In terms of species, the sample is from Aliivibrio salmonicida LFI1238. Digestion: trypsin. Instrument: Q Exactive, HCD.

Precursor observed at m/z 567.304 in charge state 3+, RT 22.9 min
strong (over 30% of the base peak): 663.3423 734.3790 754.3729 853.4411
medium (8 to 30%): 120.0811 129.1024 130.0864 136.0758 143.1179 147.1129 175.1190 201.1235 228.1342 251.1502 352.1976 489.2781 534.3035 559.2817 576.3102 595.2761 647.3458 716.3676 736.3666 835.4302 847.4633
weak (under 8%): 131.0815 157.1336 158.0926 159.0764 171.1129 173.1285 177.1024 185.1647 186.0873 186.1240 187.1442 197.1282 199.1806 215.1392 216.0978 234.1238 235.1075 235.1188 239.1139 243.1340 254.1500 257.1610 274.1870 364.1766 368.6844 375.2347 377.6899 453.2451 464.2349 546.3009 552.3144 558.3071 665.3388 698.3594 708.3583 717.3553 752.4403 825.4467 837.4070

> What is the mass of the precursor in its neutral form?
Computed: 1698.890 Da. Method: (m/z − 1.00728) × 3.

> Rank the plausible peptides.
IHTTVSDVIASSNTVR
Probability: 0.99

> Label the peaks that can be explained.
131.0815 AS-CO internal, 158.0926 y1-NH3, 159.0764 AS internal, 173.1285 TV-CO internal, 175.1190 y1, 201.1235 TV internal, 216.0978 NT internal, 239.1139 HT internal, 251.1502 b2, 257.1610 y2-NH3, 274.1870 y2, 352.1976 b3, 368.6844 b7-H2O^2+, 375.2347 y3, 377.6899 b7^2+, 453.2451 b4, 489.2781 y4, 534.3035 b5-H2O, 552.3144 b5, 559.2817 y5-NH3, 576.3102 y5, 663.3423 y6, 716.3676 y7-H2O, 717.3553 y7-NH3, 734.3790 y7, 736.3666 b7-H2O, 754.3729 b7, 825.4467 a8, 835.4302 b8-H2O, 847.4633 y8, 853.4411 b8

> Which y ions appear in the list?
y1, y2, y3, y4, y5, y6, y7 and y8.